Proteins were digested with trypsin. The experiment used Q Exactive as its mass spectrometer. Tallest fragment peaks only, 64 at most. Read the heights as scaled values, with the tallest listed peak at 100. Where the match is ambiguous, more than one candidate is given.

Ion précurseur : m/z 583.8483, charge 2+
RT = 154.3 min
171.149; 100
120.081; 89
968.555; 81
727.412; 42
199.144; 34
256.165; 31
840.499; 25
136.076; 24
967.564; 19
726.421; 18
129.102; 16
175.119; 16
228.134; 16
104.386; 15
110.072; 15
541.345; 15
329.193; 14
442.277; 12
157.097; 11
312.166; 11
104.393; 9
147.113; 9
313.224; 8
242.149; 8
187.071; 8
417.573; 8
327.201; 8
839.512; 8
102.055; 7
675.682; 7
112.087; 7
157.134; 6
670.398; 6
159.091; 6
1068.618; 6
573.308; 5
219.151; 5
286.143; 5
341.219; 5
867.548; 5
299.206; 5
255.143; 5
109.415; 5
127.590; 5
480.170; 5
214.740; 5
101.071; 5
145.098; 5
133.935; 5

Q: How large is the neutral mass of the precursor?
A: 1165.682 Da, calculated as (m/z − 1.00728) × 2.

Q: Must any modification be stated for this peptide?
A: Yep: deamidation on Q7.

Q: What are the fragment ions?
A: imm(R-17) at 112.087 | int. VG-28 at 129.102 | int. VG at 157.097 | a2 at 171.149 | y1 at 175.119 | int. GQ(deam) at 187.071 | b2 at 199.144 | int. VGA at 228.134 | int. GAL at 242.149 | y2-17 at 255.143 | b3 at 256.165 | a4 at 299.206 | y3-17 at 312.166 | b4 at 327.201 | y3 at 329.193 | int. VGAL at 341.219 | y4 at 442.277 | y5 at 541.345 | y7 at 727.412 | y8 at 840.499 | y10 at 968.555

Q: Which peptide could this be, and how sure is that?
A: VVGALGQ(deam)VLGPR, probability 98%

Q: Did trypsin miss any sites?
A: None present.

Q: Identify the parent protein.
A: Large ribosomal subunit protein uL1 (rplA, Q7WRE2), residues 123 to 134.

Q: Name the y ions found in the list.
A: y1, y3, y4, y5, y7, y8 and y10.